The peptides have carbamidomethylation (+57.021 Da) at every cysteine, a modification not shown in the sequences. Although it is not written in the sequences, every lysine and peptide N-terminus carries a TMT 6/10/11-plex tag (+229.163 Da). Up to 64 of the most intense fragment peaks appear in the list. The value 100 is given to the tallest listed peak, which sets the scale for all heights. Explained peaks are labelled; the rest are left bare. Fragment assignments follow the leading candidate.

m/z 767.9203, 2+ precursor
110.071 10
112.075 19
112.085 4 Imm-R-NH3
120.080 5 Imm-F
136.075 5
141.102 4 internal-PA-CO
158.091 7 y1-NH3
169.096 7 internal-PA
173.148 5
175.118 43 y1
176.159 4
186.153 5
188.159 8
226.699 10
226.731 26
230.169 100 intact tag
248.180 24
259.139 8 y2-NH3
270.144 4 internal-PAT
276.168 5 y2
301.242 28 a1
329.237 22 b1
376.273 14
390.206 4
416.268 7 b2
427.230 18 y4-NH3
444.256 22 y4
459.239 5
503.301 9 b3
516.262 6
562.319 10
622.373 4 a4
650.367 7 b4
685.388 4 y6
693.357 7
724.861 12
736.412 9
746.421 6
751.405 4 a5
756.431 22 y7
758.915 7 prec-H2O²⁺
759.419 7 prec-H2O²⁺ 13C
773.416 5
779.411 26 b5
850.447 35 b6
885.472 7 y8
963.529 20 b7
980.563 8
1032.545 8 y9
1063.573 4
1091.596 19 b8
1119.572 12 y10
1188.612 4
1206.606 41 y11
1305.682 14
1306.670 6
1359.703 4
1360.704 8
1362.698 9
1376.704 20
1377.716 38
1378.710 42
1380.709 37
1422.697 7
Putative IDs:
1. VSSFEALQPATR | 99%
Modified residues: only the fixed ones | Error: -6.1 ppm | Backbone bonds with an ion: 10 of 11 | Residues the ladder does not order: P9-A10

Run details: The sample under study is from Arabidopsis thaliana. Sample details: material: whole seedlings. Proteolysis was carried out with trypsin. For these measurements the instrument was Q Exactive and fragmentation was done by HCD.